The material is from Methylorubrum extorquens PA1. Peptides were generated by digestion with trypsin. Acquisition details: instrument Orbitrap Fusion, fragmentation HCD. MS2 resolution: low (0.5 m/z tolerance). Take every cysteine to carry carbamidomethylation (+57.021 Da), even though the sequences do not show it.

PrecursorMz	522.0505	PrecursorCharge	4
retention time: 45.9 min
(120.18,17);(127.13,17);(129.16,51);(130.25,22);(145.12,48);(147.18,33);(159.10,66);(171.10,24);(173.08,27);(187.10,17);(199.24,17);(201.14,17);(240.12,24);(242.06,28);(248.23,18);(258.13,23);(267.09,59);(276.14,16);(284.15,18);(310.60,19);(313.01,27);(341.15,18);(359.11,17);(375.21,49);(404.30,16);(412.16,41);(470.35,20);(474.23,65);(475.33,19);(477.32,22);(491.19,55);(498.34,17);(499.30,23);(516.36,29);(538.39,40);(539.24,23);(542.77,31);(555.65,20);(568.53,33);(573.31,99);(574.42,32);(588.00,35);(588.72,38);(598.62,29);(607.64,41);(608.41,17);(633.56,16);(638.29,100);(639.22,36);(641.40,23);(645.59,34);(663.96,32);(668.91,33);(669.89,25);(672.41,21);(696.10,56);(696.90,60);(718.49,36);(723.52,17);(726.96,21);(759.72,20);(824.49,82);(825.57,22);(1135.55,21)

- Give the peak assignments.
  147.18 (y1 +K), 276.14 (y2 +E), 375.21 (y3 +V), 474.23 (y4 +V), 573.31 (y5 +V), 672.41 (y6 +V), 641.40 (b6), 542.77 (b10^2+), 607.64 (b11^2+ +E), 663.96 (b12^2+ +L), 129.16 (y1-18), 258.13 (y2-18), 242.06 (b2 or b4^2+), 475.33 (y4 iso1), 574.42 (y5 iso1)

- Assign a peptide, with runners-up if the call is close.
  LKQLSAEKGEELSVVVVEK (confidence 0.99)

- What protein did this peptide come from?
  Electron transfer flavoprotein-ubiquinone oxidoreductase (KEC54_23795, A0AAX3WCS3), residues 29 to 47 (shared; other genes: 2).

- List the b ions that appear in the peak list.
  b6, b10, b11 and b12.

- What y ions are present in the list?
  y1, y2, y3, y4, y5 and y6.

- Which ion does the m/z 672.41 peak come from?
  Peak m/z 672.41 -> y6: the last 6 residues (VVVVEK), charge 1+.